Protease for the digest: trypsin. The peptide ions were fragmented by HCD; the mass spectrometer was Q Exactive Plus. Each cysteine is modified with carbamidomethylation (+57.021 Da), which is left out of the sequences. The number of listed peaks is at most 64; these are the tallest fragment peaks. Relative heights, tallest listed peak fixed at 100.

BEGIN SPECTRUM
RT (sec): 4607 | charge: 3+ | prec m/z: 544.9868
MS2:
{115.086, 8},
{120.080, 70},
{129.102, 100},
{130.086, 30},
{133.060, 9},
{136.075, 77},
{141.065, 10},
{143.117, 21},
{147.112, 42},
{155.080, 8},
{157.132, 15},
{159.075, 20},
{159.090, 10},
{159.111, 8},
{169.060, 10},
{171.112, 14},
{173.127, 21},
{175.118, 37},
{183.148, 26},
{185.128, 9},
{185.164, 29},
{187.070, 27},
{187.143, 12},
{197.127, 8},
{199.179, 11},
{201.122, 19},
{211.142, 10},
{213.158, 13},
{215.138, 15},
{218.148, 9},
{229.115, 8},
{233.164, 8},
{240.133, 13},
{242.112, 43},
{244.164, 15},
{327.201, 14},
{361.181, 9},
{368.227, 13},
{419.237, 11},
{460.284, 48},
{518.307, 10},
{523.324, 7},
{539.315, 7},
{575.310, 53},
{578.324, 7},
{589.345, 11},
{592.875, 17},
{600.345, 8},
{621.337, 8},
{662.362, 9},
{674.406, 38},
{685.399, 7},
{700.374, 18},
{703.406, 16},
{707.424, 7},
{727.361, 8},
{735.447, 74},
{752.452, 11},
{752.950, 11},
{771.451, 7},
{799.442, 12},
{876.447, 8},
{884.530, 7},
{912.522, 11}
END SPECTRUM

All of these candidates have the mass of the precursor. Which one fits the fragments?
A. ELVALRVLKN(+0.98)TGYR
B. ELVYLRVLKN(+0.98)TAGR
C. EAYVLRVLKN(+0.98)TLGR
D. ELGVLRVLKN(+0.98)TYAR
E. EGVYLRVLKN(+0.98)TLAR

Option E, EGVYLRVLKN(+0.98)TLAR.

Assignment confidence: confident, 99%
Ion assignments:
imm Y 136.075
a2 159.075
b2-H2O 169.060
y1 175.118
b2 187.070
y4 460.284
y5 575.310
b10-H2O++ 578.324
y10++ 592.875
y11++ 674.406
y6-H2O 685.399
b6-H2O 700.374
y6 703.406
y13++ 752.452
y13++ 13C 752.950
b7-H2O 799.442
b8-H2O 912.522